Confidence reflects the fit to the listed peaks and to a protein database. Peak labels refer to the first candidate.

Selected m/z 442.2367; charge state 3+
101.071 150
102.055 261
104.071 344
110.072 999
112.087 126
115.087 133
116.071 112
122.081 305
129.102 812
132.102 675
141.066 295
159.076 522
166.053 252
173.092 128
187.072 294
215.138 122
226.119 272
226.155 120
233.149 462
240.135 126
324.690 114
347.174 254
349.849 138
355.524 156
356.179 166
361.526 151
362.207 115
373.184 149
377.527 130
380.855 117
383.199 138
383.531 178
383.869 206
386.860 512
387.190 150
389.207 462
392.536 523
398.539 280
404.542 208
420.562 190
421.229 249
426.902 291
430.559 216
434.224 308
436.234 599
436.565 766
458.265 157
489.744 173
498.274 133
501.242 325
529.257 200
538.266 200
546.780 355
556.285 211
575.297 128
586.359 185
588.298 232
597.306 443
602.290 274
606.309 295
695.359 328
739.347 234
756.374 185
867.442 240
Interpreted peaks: y1 +L (132.10), y2 +T (233.15), y4 +PQ (458.27), y5 +K (586.36), b3 +RES (373.18), b4 +Q (501.24), b5 +T (602.29), b6 +H (739.35), b7 +K (867.44), b7^2 (434.22), b9^2 +PQ (546.78), b10^2 +T (597.31), y2-18 (215.14), b9-17^2 (538.27), b10-18^2 (588.30), precursor-18^3 (436.23), precursor-17^3 (436.57), imm. Q (101.07), imm. E (102.06), imm. H (110.07), imm. R-17 (112.09)
Peptide candidates:
1. RESQTHKPQTL: confident
Elemental formula: C55H93N19O19 | Mass error: -0.9 ppm | Matched intensity: 41% | Bond coverage: 7 of 10 | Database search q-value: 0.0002 | Species: Homo sapiens | Order taken from the database: R1-S3, P8-Q9

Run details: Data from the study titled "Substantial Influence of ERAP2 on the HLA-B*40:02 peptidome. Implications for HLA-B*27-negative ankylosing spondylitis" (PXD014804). The analysed material came from Homo sapiens. There was no protease digestion in this experiment. Instrument used: Q Exactive. Fragmentation used: HCD.